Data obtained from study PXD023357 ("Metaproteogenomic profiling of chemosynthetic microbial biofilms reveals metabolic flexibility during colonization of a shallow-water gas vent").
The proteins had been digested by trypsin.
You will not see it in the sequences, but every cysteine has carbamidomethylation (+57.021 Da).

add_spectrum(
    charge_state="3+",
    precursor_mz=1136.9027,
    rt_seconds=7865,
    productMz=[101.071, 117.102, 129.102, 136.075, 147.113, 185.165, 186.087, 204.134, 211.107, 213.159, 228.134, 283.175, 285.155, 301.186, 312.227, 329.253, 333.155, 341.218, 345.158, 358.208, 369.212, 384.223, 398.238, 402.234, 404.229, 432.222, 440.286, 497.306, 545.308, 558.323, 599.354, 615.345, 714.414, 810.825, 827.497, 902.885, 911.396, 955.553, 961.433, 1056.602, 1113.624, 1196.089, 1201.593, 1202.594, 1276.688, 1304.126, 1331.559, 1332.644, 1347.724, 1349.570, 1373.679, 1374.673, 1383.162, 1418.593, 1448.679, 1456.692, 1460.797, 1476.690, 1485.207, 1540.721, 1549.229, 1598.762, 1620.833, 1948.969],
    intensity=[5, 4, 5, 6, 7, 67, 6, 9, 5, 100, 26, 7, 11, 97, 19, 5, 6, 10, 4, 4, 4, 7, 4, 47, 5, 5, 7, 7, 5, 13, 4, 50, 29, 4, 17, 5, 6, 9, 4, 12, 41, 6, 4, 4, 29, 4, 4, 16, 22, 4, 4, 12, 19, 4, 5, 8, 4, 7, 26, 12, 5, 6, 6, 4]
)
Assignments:
ion	m/z
y1 +K	147.113
y2 +G	204.134
y3 +P	301.186
y4 +T	402.234
y6 +GV	558.323
y7 +G	615.345
y8 +V	714.414
y9 +I	827.497
y10 +Q	955.553
y11 +T	1056.602
y12 +G	1113.624
y13 +Y	1276.688
y14 +A	1347.724
y15 +L	1460.797
y16 +C	1620.833
y19 +AEQ	1948.969
y23++	1196.089
y25++ +SE	1304.126
y26++ +G	1332.644
y27++ +T	1383.162
y28++ +F	1456.692
y29++ +G	1485.207
y30++ +Q	1549.229
y31++ +V	1598.762
b2 +VI	213.159
b3 +V	312.227
b4 +Q	440.286
b5 +G	497.306
y1-H2O	129.102
y3-H2O	283.175
y4-H2O	384.223
y29-NH3++	1476.690
y30-NH3++	1540.721
a2	185.165
int(QG)	186.087
int(VQ)	228.134
int(VQG)	285.155
int(QGF)	333.155
int(IVQ)	341.218
int(CLA)	345.158
int(IVQG)	398.238
int(VQGF)	432.222
imm. Q	101.071
imm. Y	136.075
Leading candidate: VIVQGFTGSEGTFHAEQCLAYGTQIVGGVTPGK
Confidence: 99%
Competing matches: none in contention
PTMs: only the fixed ones
Elemental formula: C151H234N40O48S
Error: +1.3 ppm
Measured neutral mass: 3407.686 Da